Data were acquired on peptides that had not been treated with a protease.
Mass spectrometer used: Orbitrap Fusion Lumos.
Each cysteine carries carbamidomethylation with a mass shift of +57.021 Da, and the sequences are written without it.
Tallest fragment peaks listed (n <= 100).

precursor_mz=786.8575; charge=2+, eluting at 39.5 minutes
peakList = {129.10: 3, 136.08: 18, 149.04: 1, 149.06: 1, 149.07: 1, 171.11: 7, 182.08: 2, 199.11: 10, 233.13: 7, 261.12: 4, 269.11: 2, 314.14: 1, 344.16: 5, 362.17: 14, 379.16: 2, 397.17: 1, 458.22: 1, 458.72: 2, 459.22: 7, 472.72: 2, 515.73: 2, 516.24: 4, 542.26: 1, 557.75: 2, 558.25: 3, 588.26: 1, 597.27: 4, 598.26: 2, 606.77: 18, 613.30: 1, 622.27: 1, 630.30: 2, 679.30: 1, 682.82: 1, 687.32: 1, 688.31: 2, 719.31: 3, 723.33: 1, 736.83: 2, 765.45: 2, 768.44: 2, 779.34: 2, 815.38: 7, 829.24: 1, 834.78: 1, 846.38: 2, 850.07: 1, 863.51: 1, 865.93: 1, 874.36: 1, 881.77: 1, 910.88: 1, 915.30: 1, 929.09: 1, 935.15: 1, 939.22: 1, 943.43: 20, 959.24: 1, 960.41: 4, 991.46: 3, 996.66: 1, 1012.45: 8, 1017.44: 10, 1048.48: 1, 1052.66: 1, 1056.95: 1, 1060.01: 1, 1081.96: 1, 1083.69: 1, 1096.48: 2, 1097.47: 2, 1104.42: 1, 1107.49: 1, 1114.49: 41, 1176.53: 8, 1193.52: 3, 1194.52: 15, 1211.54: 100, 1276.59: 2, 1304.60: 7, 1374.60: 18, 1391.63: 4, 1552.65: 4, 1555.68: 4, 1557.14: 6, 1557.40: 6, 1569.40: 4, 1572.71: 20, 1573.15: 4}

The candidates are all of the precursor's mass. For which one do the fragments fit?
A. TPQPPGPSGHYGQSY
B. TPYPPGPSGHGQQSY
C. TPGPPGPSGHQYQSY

Candidate B.

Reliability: near certain
Identified fragments:
mz,ion
136.08,imm(Y)
171.11,a2
182.08,y1
199.11,b2
233.13,int(PY-CO)
261.12,int(PY)
269.11,y2
314.14,int(GQQ)
344.16,b3-H2O
362.17,b3
379.16,y3-H2O
397.17,y3
459.22,b4
515.73,b11-H2O++
557.75,y11++
597.27,y12-H2O++
613.30,b6
679.30,y13-NH3++
687.32,b14-H2O++
719.31,y6
960.41,y9
991.46,b10
1017.44,y10
1048.48,b11
1096.48,y11-H2O
1097.47,y11-NH3
1114.49,y11
1176.53,b12
1193.52,y12-H2O
1194.52,y12-NH3
1211.54,y12
1304.60,b13
1374.60,y13
1391.63,b14
1572.71,precursor